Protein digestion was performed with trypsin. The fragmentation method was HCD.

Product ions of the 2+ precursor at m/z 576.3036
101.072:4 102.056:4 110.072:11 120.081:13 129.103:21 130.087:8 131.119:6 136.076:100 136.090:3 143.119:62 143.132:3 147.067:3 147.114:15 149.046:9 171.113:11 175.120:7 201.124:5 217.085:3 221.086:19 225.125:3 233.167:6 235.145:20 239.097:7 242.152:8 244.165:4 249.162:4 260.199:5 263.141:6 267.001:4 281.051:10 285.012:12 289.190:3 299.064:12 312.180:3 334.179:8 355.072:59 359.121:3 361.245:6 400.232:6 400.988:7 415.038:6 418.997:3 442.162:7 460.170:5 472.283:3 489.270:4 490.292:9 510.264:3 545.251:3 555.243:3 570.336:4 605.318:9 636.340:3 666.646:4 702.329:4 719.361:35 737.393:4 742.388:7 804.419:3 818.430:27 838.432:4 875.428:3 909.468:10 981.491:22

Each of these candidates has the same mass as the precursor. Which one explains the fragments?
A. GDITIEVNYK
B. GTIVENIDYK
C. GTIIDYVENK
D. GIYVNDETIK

The answer is D, GIYVNDETIK.

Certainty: 99%
Peak assignments: {"immonium Y": 136.076, "a2": 143.119, "y6": 719.361, "y7": 818.430, "y8": 981.491, "y1-H2O": 129.103, "int(YV-CO)": 235.145, "y1": 147.114, "b2": 171.113, "y4": 490.292, "y5": 605.318, "y1-NH3": 130.087, "b3": 334.179, "int(YV)": 263.141, "y3": 361.245, "int(NDET)": 460.170, "y2": 260.199, "immonium E": 102.056, "y6-NH3": 702.329, "int(NDE)": 359.121, "y4-H2O": 472.283}
Apparently also in the isolation window: LQATTFAEAAK/2 at m/z 575.81, with b2 242.152, y3 289.190, y5 489.270, y6 636.340, y8 838.432, y9 909.468